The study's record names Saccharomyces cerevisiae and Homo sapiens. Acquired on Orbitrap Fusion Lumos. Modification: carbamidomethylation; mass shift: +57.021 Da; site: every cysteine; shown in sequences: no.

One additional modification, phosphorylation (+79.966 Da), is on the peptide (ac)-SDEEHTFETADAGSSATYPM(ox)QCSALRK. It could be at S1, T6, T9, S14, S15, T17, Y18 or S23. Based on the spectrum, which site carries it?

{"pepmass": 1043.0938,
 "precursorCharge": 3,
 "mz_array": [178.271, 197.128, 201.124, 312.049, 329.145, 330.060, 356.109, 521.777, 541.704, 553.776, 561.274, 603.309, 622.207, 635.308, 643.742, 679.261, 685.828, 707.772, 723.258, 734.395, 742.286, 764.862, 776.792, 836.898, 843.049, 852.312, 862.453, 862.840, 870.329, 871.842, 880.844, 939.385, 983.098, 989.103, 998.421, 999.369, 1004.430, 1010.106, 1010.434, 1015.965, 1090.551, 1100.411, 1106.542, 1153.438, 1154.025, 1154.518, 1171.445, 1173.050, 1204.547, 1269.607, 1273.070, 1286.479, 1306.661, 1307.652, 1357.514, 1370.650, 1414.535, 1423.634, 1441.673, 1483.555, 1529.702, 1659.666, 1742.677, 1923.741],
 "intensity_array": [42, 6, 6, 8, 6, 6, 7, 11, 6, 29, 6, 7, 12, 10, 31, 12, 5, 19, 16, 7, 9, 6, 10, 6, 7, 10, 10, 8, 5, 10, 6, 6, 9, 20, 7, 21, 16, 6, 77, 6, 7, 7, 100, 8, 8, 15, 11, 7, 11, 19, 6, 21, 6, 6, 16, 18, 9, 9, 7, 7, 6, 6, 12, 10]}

y22++ at 1204.547 and y23++ at 1273.070 can be matched with the modification on S1, but not with it on T6. The ion evidence from y19++ at 1015.965, y21++ at 1154.025 and y22++ at 1204.547 matches a modified S1 and not a modification on T9. The modification must be on S1, not on S14, to fit y19++ at 1015.965, y21++ at 1154.025 and y22++ at 1204.547. It sits on S1: (ac)-S(ph)DEEHTFETADAGSSATYPM(ox)QCSALRK.

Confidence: firm
Interpreted peaks:
b3-H3PO4: 356.109
y9-CH4SO++: 521.777
y9++: 553.776
y10-CH4SO++: 603.309
b5-H3PO4: 622.207
y10++: 635.308
b11-H3PO4++: 643.742
b12-H3PO4++: 679.261
y11++: 685.828
b13-H3PO4++: 707.772
b6-H3PO4: 723.258
y6: 734.395
y13++: 764.862
y15++: 836.898
y7: 862.453
b7-H3PO4: 870.329
b17-H3PO4++: 880.844
b8-H3PO4: 999.369
p-H3PO4+++: 1010.434
y19++: 1015.965
b9-H3PO4: 1100.411
y9: 1106.542
y21++: 1154.025
y21++ iso1: 1154.518
b10-H3PO4: 1171.445
y22++: 1204.547
y10: 1269.607
y23++: 1273.070
b11-H3PO4: 1286.479
y11-CH4SO: 1306.661
y11-CH4SO iso1: 1307.652
b12-H3PO4: 1357.514
y11: 1370.650
b13-H3PO4: 1414.535
y12: 1441.673
b18-H3PO4: 1923.741